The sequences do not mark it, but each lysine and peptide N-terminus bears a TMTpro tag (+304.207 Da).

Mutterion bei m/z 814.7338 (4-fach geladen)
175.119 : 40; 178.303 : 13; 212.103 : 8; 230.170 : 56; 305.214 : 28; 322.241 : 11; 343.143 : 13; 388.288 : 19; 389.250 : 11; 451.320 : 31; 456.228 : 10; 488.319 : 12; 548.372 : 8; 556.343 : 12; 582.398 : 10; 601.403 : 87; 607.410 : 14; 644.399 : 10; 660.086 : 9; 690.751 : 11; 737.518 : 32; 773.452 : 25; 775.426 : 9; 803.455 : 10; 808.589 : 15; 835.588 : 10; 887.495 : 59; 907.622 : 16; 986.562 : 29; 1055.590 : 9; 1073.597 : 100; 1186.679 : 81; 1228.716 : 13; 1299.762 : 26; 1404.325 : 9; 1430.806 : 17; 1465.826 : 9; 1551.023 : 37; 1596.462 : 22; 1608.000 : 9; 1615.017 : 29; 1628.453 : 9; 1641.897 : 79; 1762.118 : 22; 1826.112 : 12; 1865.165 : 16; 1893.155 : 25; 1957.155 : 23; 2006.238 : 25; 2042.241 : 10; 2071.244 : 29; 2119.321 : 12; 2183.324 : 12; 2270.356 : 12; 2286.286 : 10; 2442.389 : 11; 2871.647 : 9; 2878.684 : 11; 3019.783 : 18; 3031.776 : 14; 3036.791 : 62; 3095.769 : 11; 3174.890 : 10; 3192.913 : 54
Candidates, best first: {"KVAGM(ox)AKPNMIISVNGDLVTIR": 0.99}
Modified residues: oxidation on M5
Error: +1.0 ppm
Bonds covered: 15 of 21
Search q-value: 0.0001
Protein match: Fatty acid-binding protein, adipocyte (Fabp4, P04117)
Protein positions: 32-53
Taxon: Mus musculus
Precursor neutral mass: 3254.906 Da
Residues whose order the peaks leave open: V2-A3, G4-M5, A6-K7, P8-N9, G16-D17, T20-I21
Matched peaks:
175.119 : 40 (y1); 178.303 : 13 (none); 212.103 : 8 (int(PN)); 230.170 : 56 (none); 305.214 : 28 (tag ion); 322.241 : 11 (none); 343.143 : 13 (int(PNM)); 388.288 : 19 (none); 389.250 : 11 (y3); 451.320 : 31 (none); 456.228 : 10 (int(PNMI)); 488.319 : 12 (y4); 548.372 : 8 (none); 556.343 : 12 (b5++); 582.398 : 10 (none); 601.403 : 87 (y5); 607.410 : 14 (none); 644.399 : 10 (none); 660.086 : 9 (none); 690.751 : 11 (b11+++); 737.518 : 32 (b1); 773.452 : 25 (y7); 775.426 : 9 (none); 803.455 : 10 (none); 808.589 : 15 (a2); 835.588 : 10 (none); 887.495 : 59 (y8); 907.622 : 16 (b3); 986.562 : 29 (y9); 1055.590 : 9 (y10-H2O); 1073.597 : 100 (y10); 1186.679 : 81 (y11); 1228.716 : 13 (none); 1299.762 : 26 (y12); 1404.325 : 9 (none); 1430.806 : 17 (y13); 1465.826 : 9 (none); 1551.023 : 37 (b7-CH4SO); 1596.462 : 22 (none); 1608.000 : 9 (none); 1615.017 : 29 (b7); 1628.453 : 9 (p++); 1641.897 : 79 (y15); 1762.118 : 22 (b9-CH4SO); 1826.112 : 12 (b9); 1865.165 : 16 (none); 1893.155 : 25 (b10-CH4SO); 1957.155 : 23 (b10); 2006.238 : 25 (b11-CH4SO); 2042.241 : 10 (none); 2071.244 : 29 (none); 2119.321 : 12 (b12-CH4SO); 2183.324 : 12 (b12); 2270.356 : 12 (b13); 2286.286 : 10 (none); 2442.389 : 11 (none); 2871.647 : 9 (none); 2878.684 : 11 (none); 3019.783 : 18 (none); 3031.776 : 14 (none); 3036.791 : 62 (none); 3095.769 : 11 (none); 3174.890 : 10 (none); 3192.913 : 54 (none)

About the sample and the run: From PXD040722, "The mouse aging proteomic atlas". This one is from Mus musculus. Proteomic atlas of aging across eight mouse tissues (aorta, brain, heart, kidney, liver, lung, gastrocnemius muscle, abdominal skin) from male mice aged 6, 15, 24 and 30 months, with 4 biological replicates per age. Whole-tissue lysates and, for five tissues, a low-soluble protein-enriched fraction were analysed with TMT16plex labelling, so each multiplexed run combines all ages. Sample conditions: strain: C57BL/6J; genotype: wild type; mixed in run: ages 6, 15, 24 and 30 months. The digest was prepared with trypsin. Instrument for these spectra: Orbitrap Fusion Lumos.